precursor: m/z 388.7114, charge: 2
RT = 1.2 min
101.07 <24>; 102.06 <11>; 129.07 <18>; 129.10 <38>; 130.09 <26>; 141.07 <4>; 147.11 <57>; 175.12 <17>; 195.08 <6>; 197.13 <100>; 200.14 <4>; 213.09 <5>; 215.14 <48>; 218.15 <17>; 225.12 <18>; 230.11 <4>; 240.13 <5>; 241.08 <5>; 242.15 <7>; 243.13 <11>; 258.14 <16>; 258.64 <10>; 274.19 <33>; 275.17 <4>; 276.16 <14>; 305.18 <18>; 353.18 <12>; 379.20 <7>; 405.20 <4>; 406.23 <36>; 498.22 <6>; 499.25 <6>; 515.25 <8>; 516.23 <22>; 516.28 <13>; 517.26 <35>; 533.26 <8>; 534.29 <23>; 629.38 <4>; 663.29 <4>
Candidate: EIQTSAK
Est. probability: 99%
PTMs: none
Calculated monoisotopic mass: 775.4076 Da
Backbone bonds with an ion: 5 of 6
From protein: Cytoskeleton-associated protein 4 (CKAP4, Q07065)
Position in protein: 295-301
Protein's organism: Homo sapiens
Marked peaks: 101.07 = imm. Q, 102.06 = a1, 129.10 = y1-H2O, 130.09 = y1-NH3, 147.11 = y1, 200.14 = y2-H2O, 215.14 = a2, 218.15 = y2, 225.12 = b2-H2O, 230.11 = internal QT, 242.15 = internal IQ, 243.13 = b2, 258.64 = y5-H2O^2+, 305.18 = y3, 353.18 = b3-H2O, 406.23 = y4, 516.28 = y5-H2O, 517.26 = y5-NH3, 534.29 = y5

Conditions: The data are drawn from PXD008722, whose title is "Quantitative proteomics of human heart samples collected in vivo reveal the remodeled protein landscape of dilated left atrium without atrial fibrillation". The sample was prepared from Homo sapiens. Recorded for this sample: material: right atrium biopsy; clinical group: mitral valve regurgitation; fraction: 5. Proteolytic enzyme: trypsin. Fragmentation by HCD; spectra measured on Q Exactive.